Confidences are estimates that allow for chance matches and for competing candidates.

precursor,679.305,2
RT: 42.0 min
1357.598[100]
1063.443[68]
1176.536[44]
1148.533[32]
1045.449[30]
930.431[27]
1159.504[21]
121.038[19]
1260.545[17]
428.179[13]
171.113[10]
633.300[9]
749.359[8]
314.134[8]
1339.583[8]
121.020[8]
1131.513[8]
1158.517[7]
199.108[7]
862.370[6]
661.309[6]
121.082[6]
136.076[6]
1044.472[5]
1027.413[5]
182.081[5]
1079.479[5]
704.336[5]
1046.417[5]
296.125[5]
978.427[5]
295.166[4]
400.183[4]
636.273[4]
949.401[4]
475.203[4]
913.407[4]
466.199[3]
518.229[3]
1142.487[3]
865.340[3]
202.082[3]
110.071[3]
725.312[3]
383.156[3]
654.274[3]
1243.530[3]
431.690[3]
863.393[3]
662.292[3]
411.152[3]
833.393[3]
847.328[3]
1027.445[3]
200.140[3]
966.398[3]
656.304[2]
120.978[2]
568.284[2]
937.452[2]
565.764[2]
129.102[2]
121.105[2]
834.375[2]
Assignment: PTDNPEAHSNLY, almost certain
Molecular formula: C58H84N16O22; Calculated mass: 1356.5946 Da; Explained intensity: 75%; Backbone bonds with an ion: 10 of 11; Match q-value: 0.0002; Neutral mass: 1356.595 Da
Peak identities: 182.081 -> y(1); 295.166 -> y(2); 633.300 -> y(5); 704.336 -> y(6); 930.431 -> y(8); 1044.472 -> y(9); 1159.504 -> y(10); 1260.545 -> y(11); 199.108 -> b(2); 314.134 -> b(3); 428.179 -> b(4); 654.274 -> b(6); 725.312 -> b(7); 862.370 -> b(8); 431.690 -> b(8)++; 949.401 -> b(9); 475.203 -> b(9)++; 1063.443 -> b(10); 1176.536 -> b(11); 913.407 -> y(8)-NH3; 1027.445 -> y(9)-NH3; 1142.487 -> y(10)-NH3; 1243.530 -> y(11)-NH3; 296.125 -> b(3)-H2O; 411.152 -> b(4)-NH3; 466.199 -> b(9)-H2O++; 1046.417 -> b(10)-NH3; 1158.517 -> b(11)-H2O; 171.113 -> a(2); 400.183 -> a(4); 834.375 -> a(8); 1148.533 -> a(11); 1357.598 -> p; 202.082 -> SN internal; 636.273 -> PEAHSN internal; 110.071 -> imm. H; 136.076 -> imm. Y

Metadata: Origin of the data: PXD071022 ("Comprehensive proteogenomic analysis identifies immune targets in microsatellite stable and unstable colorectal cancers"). Taxonomy: Homo sapiens. The sample: material: primary tumor tissue (large intestine); clinical group: colorectal adenocarcinoma; extract: HLA class I peptides (W6/32 immunoprecipitation). The experiment did not involve protease digestion of the sample. Instrument used: Orbitrap Ascend.